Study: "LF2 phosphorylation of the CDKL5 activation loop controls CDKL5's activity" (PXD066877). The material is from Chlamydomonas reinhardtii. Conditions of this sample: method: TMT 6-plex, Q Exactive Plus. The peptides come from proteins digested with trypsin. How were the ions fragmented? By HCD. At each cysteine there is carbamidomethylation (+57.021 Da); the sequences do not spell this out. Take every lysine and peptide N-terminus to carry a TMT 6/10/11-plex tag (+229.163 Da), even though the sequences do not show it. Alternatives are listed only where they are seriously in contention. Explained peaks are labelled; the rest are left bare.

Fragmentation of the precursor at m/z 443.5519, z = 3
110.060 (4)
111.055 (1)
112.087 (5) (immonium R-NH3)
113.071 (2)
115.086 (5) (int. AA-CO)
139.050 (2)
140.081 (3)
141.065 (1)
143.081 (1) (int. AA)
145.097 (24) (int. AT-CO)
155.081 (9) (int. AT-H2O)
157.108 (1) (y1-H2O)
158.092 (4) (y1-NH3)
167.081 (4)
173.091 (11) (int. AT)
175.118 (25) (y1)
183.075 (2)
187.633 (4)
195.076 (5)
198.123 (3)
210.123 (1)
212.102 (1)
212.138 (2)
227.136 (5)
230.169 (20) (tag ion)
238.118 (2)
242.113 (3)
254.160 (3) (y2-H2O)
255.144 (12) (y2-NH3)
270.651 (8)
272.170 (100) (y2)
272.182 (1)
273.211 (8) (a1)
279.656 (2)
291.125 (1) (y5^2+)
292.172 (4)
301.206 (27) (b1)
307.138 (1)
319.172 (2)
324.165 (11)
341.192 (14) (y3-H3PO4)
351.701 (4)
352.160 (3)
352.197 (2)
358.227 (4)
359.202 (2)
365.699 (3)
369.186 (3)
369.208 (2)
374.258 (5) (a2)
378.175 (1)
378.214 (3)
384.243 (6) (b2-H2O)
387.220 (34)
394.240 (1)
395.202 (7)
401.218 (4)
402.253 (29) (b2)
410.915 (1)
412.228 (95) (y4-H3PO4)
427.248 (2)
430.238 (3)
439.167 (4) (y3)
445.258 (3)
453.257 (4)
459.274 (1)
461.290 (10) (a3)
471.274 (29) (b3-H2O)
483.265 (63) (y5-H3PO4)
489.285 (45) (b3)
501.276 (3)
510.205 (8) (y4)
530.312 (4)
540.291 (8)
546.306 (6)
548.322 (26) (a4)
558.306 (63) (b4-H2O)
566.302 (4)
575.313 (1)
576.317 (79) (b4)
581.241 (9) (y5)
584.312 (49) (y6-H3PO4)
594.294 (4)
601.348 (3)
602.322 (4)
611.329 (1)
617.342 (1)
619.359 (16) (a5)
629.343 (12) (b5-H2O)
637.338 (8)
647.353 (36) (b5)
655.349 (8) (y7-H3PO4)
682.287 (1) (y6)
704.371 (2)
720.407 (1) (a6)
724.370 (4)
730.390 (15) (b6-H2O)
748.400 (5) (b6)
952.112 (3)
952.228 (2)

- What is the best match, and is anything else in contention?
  {"ATSSATAAS[Phospho]PR": 0.99}